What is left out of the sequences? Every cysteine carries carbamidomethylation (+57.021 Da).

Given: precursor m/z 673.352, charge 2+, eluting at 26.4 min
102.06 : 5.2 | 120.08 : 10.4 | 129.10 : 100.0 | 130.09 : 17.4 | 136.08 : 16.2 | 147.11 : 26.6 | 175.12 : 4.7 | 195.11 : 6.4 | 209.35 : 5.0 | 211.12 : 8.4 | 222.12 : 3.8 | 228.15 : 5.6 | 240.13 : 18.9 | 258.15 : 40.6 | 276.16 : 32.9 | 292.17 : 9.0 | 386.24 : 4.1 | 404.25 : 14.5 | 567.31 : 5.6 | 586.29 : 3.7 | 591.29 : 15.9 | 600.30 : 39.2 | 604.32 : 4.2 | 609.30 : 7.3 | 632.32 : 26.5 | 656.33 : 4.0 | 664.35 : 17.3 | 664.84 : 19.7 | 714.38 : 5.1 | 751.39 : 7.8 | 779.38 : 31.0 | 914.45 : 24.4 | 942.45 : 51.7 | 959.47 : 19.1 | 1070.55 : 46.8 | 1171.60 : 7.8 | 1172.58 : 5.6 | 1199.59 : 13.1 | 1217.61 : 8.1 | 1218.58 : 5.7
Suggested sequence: ARFQEFYKEK - 0.99
Modified residues: none
Formula: C63H92N16O17
Bonds covered: 6 of 9
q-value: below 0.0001
Neutral mass: 1344.689 Da
Residues the ladder does not order: A1-R2, F3-E5
Peak labels:
- imm(E), 102.06
- imm(F), 120.08
- y1-H2O, 129.10
- y1-NH3, 130.09
- imm(Y), 136.08
- y1, 147.11
- b2-NH3, 211.12
- b2, 228.15
- y2-H2O, 258.15
- y2, 276.16
- internal YK, 292.17
- y3-H2O, 386.24
- y3, 404.25
- y4, 567.31
- b9-H2O^2, 591.29
- b9^2, 600.30
- a5, 604.32
- b5, 632.32
- p-H2O^2, 664.35
- p-NH3^2, 664.84
- y5, 714.38
- a6, 751.39
- b6, 779.38
- a7, 914.45
- b7, 942.45
- b8, 1070.55
- b9, 1199.59

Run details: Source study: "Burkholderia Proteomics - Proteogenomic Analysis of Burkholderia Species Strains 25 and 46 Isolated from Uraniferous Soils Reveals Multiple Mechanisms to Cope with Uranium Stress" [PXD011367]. The sample comes from Burkholderia sp. H5.7(2011). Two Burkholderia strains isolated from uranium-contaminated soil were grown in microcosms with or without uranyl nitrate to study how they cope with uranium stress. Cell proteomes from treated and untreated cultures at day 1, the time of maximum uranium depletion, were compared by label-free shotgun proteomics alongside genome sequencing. Recorded for this sample: strain: SRS-46; genome: SAMN08567954; material: cells; treatment: untreated (no uranium); dose: 0 µM uranium; time: 1 day; medium: 4 M medium with 0.04% yeast extract. The proteins had been digested by trypsin. Instrument for these spectra: Q Exactive.